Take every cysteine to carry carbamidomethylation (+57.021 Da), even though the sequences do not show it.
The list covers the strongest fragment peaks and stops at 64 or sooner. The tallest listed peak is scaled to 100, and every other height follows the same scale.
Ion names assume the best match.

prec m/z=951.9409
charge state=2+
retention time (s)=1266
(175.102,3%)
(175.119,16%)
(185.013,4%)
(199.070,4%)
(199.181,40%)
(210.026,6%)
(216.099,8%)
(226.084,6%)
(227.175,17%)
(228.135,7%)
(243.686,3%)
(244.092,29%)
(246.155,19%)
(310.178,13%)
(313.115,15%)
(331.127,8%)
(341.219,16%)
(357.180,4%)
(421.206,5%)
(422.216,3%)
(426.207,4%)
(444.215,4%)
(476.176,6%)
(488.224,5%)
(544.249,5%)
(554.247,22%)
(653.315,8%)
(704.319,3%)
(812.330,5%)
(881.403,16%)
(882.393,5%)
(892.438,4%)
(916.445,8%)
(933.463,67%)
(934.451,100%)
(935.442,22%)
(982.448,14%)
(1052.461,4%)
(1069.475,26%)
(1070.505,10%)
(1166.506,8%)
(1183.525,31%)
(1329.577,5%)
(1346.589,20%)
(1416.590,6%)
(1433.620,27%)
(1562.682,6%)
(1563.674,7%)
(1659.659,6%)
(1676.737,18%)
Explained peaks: a2 (199.181); y10 (1183.525); internal NE (244.092); y12 (1433.620); y9 (1069.475); y4 (554.247); y11 (1346.589); b2 (227.175); b3 (341.219); y7 (881.403); internal NES-H2O (313.115); y8 (982.448); y2 (310.178); internal NES (331.127); internal TN (216.099); y10-NH3 (1166.506); y5 (653.315); internal IN (228.135); internal NE-H2O (226.084); y12-NH3 (1416.590); y3-H2O (421.206); y9-NH3 (1052.461); internal INE (357.180)
Candidates, best first: {"IINESYNSTNNVDEYK": "99%"}
Modifications: none
Calculated monoisotopic mass: 1901.8643 Da
Precursor error: +1.5 ppm
Bonds covered: 11 of 15
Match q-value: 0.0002
Stretches of unproven order: D13-E14, Y15-K16

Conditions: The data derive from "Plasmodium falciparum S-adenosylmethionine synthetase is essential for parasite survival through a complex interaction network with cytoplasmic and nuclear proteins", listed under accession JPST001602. The sample: organism: Plasmodium falciparum; strain: NF54; extract: streptavidin pull-down of biotinylated proteins; method: nanoLC-MS/MS Orbitrap Exploris 480 DDA positive mode. The enzyme used for digestion was trypsin. Peptide fragmentation: HCD.